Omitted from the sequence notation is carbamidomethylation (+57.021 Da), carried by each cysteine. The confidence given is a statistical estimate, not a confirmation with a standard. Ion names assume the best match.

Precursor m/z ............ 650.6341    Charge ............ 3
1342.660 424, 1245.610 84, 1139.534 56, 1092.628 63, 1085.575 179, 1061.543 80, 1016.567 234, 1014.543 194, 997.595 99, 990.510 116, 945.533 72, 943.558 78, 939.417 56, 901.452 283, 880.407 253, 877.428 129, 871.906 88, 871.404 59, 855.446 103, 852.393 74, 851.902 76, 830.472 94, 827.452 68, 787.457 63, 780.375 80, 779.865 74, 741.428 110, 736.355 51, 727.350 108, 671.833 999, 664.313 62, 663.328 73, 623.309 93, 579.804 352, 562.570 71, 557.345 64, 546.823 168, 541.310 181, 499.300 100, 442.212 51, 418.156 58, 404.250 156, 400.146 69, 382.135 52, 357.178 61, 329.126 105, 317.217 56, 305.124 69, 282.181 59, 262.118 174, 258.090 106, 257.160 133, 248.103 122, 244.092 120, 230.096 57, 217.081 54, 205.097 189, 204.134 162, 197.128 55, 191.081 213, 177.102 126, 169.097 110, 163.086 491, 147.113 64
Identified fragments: 147.113 -> y1 | 163.086 -> a1 | 191.081 -> b1 | 204.134 -> y2 | 217.081 -> internal-SE | 230.096 -> b2-H2O | 248.103 -> b2 | 258.090 -> internal-PC | 305.124 -> b3 | 317.217 -> y3 | 329.126 -> internal-PCA | 404.250 -> y4 | 442.212 -> internal-PCAL | 541.310 -> y5 | 623.309 -> y11^2+ | 671.833 -> y12^2+ | 727.350 -> y13-H2O^2+ | 736.355 -> y13^2+ | 741.428 -> y7 | 779.865 -> y14^2+ | 851.902 -> y16^2+ | 871.404 -> y17-H2O^2+ | 871.906 -> y17-H2O^2+ isotope | 880.407 -> y17^2+ | 901.452 -> y8 | 1014.543 -> y9 | 1085.575 -> y10 | 1245.610 -> y11 | 1342.660 -> y12
Interpretation: (+43.01)-FGGSSEPCALCSLHSIGK
P(correct): 99%
Modifications: carbamylation on the N-terminus; Chemical formula: C81H128N24O28S2; Monoisotopic mass: 1948.8771 Da; Mass error: +1.7 ppm; Intensity explained: 58%; Protein match: Macrophage migration inhibitory factor (MIF, P14174); Location: 50-67; Species: Homo sapiens; Measured neutral mass: 1948.880 Da

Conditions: Source species: Homo sapiens. Sample details: strain: NB4; material: cells; medium: RPMI-1640; method: label-free nanoLC-MS/MS, Q Exactive, Top10 HCD. Frag. method: HCD.